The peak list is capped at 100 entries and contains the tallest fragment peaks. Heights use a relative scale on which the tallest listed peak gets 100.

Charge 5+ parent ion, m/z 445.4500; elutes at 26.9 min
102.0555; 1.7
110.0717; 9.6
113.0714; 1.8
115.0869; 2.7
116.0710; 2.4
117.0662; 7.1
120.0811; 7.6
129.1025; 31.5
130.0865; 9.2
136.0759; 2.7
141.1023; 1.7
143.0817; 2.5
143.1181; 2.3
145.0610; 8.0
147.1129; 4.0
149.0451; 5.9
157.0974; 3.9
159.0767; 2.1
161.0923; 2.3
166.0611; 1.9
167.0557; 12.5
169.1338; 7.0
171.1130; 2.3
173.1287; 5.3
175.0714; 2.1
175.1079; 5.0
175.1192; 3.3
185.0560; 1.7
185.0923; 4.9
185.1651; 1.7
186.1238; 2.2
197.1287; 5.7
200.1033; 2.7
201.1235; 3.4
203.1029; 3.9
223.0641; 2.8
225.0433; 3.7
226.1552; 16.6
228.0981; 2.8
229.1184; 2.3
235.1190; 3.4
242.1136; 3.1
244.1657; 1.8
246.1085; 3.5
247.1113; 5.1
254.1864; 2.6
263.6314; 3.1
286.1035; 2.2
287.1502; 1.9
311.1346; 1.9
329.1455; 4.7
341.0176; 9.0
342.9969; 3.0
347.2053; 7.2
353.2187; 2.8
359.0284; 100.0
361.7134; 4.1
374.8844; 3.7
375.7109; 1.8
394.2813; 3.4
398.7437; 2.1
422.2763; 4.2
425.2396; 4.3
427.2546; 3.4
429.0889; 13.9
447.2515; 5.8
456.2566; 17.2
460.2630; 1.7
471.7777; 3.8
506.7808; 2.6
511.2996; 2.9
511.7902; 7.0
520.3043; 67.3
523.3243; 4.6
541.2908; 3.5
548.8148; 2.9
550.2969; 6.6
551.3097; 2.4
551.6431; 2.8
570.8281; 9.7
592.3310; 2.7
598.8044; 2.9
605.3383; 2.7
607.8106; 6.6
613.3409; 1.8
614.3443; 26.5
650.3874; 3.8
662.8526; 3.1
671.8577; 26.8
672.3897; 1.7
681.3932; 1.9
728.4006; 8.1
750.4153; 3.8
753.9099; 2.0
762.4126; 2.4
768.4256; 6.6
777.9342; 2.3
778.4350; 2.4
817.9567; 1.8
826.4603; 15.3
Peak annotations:
147.1129 y1 +K
471.7777 y8²⁺
520.3043 y9²⁺ +P
347.2053 y9³⁺
570.8281 y10²⁺ +T
614.3443 y11²⁺ +S
671.8577 y12²⁺ +N(+0.98)
728.4006 y13²⁺ +I
777.9342 y14²⁺ +V
826.4603 y15²⁺ +P
551.3097 y15³⁺
145.0610 b2 +SG
246.1085 b3 +T
768.4256 b8
129.1025 y1-H2O
130.0865 y1-NH3
511.2996 y9-H2O²⁺
511.7902 y9-NH3²⁺
605.3383 y11-H2O²⁺
662.8526 y12-H2O²⁺
228.0981 b3-H2O
329.1455 b4-H2O
750.4153 b8-H2O
375.7109 b8-H2O²⁺
117.0662 a2
422.2763 internal-PKPV
425.2396 internal-PVIN(+0.98)
650.3874 internal-PKPVIN(+0.98)
551.6431 y15³⁺ iso1
778.4350 y14²⁺ iso1
Sequences that fit:
1. SGTTPKPVIN(+0.98)STPGRTPLRDK 0.99
Modifications: deamidation on N10; Calculated mass: 2222.2019 Da; Precursor mass error: +5.3 ppm; Protein match: Cell division cycle 5-like protein (CDC5L, Q99459); Residues: 427-447; Organism: Homo sapiens; Measured neutral mass: 2222.214 Da; Order not fixed by the main ion series: S1-G2, T4-K6, G14-D20

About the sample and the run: Material from Homo sapiens was analysed. Sample details: strain: HEK293; material: cells; fraction: 04. Protease used: trypsin. Spectra were acquired by HCD fragmentation.